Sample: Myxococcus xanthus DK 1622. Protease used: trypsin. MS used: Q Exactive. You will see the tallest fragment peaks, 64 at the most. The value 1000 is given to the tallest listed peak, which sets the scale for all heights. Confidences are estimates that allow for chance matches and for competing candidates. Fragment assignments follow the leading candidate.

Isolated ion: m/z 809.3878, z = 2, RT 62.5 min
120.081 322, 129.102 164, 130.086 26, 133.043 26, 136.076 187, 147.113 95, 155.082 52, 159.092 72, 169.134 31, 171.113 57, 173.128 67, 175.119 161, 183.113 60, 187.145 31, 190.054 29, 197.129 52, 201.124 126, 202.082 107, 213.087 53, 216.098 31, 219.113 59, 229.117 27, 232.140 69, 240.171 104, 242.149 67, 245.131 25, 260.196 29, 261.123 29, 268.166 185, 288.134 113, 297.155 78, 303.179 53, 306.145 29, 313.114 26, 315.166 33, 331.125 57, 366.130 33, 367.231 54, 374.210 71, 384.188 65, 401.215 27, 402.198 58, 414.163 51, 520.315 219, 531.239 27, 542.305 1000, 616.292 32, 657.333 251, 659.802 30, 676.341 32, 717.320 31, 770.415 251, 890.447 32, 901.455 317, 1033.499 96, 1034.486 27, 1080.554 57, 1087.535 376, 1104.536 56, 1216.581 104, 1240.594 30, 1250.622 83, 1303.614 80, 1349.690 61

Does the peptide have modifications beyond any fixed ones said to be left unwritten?
Modifications to report: none.

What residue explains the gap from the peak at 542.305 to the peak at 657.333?
The residue matching the gap of 115.028 is aspartate (D), residue mass 115.027.

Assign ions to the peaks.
{"y1+ +R": 175.119, "y2+ +G": 232.140, "y3+ +A": 303.179, "y4+ +A": 374.210, "y6+ +PA": 542.305, "y7+ +D": 657.333, "y8+ +L": 770.415, "y9+ +M": 901.455, "y10+ +W": 1087.535, "y11+ +E": 1216.581, "y12+ +S": 1303.614, "b2+ +VT": 201.124, "b3+ +N": 315.166, "b4+ +S": 402.198, "b5+ +E": 531.239, "b6+ +W": 717.320, "b2-H2O+": 183.113, "b3-H2O+": 297.155, "b4-H2O+": 384.188, "a2+": 173.128, "internal-NS": 202.082, "internal-DP": 213.087, "internal-TN": 216.098, "internal-LD": 229.117, "internal-ML": 245.131, "internal-NSE-H2O": 313.114, "internal-NSE": 331.125, "Imm-W": 159.092}

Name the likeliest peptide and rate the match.
VTNSEWMLDPAAAGR
Confidence in the match: 0.99
Runners-up: -

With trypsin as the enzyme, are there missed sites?
Missed cleavages: none.

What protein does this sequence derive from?
6-phosphogluconolactonase (pgl, Q1DDR0), residues 209 to 223.